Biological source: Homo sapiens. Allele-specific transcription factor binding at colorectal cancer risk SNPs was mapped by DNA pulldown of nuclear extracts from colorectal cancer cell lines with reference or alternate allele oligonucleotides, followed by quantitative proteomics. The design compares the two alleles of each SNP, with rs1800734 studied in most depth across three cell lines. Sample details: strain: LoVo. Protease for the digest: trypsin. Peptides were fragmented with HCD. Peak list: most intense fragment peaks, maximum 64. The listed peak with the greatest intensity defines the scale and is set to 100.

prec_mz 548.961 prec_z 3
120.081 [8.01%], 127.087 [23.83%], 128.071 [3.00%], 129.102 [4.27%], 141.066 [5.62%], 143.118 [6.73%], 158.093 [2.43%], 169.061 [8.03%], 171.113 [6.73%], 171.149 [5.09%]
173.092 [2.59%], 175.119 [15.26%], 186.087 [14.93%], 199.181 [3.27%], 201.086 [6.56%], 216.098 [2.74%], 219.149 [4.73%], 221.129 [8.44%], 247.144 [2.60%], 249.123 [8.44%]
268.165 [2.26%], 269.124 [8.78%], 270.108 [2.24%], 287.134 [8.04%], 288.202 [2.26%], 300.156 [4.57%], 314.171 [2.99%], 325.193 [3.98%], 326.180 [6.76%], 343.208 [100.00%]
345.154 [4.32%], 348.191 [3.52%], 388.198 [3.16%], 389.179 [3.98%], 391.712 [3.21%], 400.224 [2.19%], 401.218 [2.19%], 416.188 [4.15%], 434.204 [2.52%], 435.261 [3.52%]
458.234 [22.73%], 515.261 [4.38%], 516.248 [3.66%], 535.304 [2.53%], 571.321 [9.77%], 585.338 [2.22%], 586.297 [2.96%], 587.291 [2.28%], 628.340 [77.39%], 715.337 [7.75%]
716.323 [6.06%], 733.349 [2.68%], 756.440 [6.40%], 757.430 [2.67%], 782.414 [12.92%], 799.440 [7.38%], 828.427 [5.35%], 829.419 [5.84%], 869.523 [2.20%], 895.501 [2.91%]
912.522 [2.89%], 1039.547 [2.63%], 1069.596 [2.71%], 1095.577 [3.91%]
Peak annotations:
- 175.12: y1
- 343.21: y3
- 458.23: y4
- 571.32: y5
- 628.34: y6
- 799.44: y7
- 400.22: y7²⁺
- 912.52: y8
- 186.09: b2
- 287.13: b3
- 434.20: b4
- 733.35: b7
- 326.18: y3-NH3
- 782.41: y7-NH3
- 391.71: y7-NH3²⁺
- 895.50: y8-NH3
- 1095.58: y10-NH3
- 169.06: b2-NH3
- 269.12: b3-H2O
- 270.11: b3-NH3
- 416.19: b4-H2O
- 515.26: b5-H2O
- 516.25: b5-NH3
- 586.30: b6-H2O
- 715.34: b7-H2O
- 716.32: b7-NH3
- 828.43: b8-H2O
- 158.09: a2
- 143.12: internal VA-CO
- 171.11: internal VA
- 173.09: internal AE-CO
- 201.09: internal AE
- 216.10: internal NT
- 219.15: internal FV-CO
- 221.13: internal TF-CO
- 247.14: internal FV
- 249.12: internal TF
- 300.16: internal VAE
- 314.17: internal AEL
- 348.19: internal TFV
- 120.08: Imm-F
Potential peptides:
- ANTFVAELK[+43.0058]GLDPAR, probability 0.99
Modified residues: carbamylation on K9; Molecular formula: C72H117N21O23; Monoisotopic mass: 1643.8631 Da; Protein match: Malate dehydrogenase, mitochondrial (MDH2, P40926); Protein's organism: Homo sapiens